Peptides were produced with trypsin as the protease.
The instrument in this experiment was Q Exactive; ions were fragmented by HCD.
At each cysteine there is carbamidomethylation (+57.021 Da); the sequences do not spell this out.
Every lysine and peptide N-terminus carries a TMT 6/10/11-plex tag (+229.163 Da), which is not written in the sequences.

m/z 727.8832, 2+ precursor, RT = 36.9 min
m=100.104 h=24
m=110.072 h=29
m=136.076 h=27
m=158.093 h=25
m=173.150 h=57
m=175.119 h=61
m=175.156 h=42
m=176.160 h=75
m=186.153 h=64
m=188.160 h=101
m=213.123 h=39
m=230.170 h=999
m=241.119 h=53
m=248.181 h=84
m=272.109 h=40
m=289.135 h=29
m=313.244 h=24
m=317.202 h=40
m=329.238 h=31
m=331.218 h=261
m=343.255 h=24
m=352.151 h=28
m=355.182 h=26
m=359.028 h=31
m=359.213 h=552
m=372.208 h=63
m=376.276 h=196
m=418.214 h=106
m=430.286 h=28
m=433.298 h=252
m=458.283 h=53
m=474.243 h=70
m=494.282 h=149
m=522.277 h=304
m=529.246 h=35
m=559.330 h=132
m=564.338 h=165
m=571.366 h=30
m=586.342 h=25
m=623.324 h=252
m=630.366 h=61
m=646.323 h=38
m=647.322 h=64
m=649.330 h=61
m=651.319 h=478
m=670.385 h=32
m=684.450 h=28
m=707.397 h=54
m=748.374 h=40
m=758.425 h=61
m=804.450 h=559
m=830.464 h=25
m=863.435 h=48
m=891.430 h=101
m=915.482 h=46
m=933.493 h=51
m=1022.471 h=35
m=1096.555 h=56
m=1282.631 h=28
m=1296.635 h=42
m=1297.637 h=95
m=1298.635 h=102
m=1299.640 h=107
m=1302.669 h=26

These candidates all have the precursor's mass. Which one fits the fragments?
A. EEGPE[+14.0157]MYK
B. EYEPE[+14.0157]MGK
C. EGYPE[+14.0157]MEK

B
The counts of b and y ions that match are 4 for A, 13 for B and 3 for C.

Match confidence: 90%
Annotated peaks:
- 230.170: tag ion
- 804.450: y5
- 359.213: b1
- 651.319: b3
- 522.277: b2
- 331.218: a1
- 623.324: a3
- 433.298: y2
- 376.276: y1
- 564.338: y3
- 494.282: a2
- 891.430: b5
- 1096.555: y7
- 707.397: y4
- 241.119: internal PE[+14.0157]
- 933.493: y6
- 863.435: a5
- 915.482: y6-H2O
- 748.374: b4
- 213.123: internal PE[+14.0157]-CO
- 1022.471: b6
- 136.076: Y immonium